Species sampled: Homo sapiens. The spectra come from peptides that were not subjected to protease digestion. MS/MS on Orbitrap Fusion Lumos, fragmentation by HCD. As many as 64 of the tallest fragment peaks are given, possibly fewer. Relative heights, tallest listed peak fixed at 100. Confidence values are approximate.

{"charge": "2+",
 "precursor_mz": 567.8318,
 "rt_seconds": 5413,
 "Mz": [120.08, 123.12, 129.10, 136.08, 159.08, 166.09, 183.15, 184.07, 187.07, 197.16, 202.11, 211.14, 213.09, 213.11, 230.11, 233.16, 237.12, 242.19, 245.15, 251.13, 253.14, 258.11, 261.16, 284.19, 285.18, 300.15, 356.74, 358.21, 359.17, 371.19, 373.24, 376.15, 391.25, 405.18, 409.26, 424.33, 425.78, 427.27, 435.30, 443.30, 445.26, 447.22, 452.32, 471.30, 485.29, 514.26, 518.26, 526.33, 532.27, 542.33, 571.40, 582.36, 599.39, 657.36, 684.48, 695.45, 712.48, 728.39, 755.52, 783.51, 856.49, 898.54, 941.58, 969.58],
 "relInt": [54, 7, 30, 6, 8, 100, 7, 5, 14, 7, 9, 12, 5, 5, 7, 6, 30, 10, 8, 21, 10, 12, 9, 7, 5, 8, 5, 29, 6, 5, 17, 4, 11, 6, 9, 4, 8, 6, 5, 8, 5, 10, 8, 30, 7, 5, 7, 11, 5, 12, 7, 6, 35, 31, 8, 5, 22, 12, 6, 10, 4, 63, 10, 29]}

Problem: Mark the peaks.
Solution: y1 +F at 166.09; y2 +A at 237.12; b2 +KL at 242.19; b4 +PI at 452.32; b5 +F at 599.39; b6 +I at 712.48; b6(2+) at 356.74; b7 +A at 783.51; b8 +D at 898.54; b9 +A at 969.58; y4-H2O at 405.18; y5-H2O at 518.26; b4-NH3 at 435.30; b5-NH3 at 582.36; b6-NH3 at 695.45; a4 at 424.33; a5 at 571.40; a6 at 684.48; a7 at 755.52; a9 at 941.58; AD-CO internal at 159.08; LP-CO internal at 183.15; AD internal at 187.07; LP internal at 211.14; IF-CO internal at 233.16; ADA internal at 258.11; IF internal at 261.16; IAD internal at 300.15; PIF internal at 358.21; IADA internal at 371.19; FIAD internal at 447.22; LPIF internal at 471.30; PIFIA internal at 542.33; PIFIAD internal at 657.36; imm. F at 120.08

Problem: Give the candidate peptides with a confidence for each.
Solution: KLPIFIADAF
Posterior probability: 0.99

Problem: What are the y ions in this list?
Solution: y1 and y2.

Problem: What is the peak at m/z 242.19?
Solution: m/z 242.19 is b2: the first 2 residues (KL), charge 1+.